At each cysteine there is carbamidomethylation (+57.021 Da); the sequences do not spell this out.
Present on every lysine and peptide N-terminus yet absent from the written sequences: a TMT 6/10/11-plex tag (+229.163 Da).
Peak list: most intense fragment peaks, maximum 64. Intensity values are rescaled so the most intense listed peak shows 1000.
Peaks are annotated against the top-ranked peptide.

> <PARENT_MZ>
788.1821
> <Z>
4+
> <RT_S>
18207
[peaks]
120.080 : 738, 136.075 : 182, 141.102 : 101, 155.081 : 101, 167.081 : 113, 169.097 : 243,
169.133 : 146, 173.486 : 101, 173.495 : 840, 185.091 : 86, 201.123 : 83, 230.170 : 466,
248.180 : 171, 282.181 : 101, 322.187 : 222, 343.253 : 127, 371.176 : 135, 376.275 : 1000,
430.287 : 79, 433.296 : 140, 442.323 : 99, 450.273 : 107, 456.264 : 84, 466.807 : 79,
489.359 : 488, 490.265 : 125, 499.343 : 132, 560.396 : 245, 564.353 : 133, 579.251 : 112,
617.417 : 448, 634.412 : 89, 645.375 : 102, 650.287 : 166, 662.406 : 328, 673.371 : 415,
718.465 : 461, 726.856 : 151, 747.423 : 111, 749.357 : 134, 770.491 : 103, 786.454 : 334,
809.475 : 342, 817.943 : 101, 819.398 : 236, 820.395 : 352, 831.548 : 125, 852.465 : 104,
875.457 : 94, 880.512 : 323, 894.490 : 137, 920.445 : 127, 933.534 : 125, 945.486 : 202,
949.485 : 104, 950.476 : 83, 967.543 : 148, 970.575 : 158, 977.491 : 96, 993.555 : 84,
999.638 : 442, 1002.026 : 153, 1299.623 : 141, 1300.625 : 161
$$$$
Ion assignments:
376.28,y1 +K
489.36,y2 +L
560.40,y3 +A
617.42,y4 +G
718.47,y5 +T
831.55,y6 +I
999.64,y8 +PA
343.25,b1 +I
442.32,b2 +V
499.34,b3 +G
662.41,b4 +Y
809.48,b5 +F
880.51,b6 +A
967.54,b7 +S
1299.62,b10 +GCD
634.41,a4
141.10,PA-CO internal
155.08,GP internal
167.08,PS-H2O internal
169.10,PA internal
185.09,PS internal
201.12,SI internal
282.18,PAI internal
120.08,F immonium
136.08,Y immonium
230.17,tag ion
1300.63,b10 iso1
Ranking:
#1 IVGYFASGCDPSIMGIGPVPAITGALK, 0.99
Modifications: only the fixed ones
Elemental formula: C138[13C]8H235N31[15N]2O39S2
Monoisotopic mass: 3148.7070 Da
Precursor mass error: -2.5 ppm
Explained intensity: 54%
Cleavages seen: 15 of 26
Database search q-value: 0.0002
Species: Sus scrofa
Order taken from the database: G8-D10, P11-V19, P20-A21

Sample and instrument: Sample source (organism): Sus scrofa domesticus. Experimental condition: strain: Large White; material: myocardial tissue. The proteins were cleaved with trypsin. The mass spectrometer used was Orbitrap Fusion, with HCD as the fragmentation method.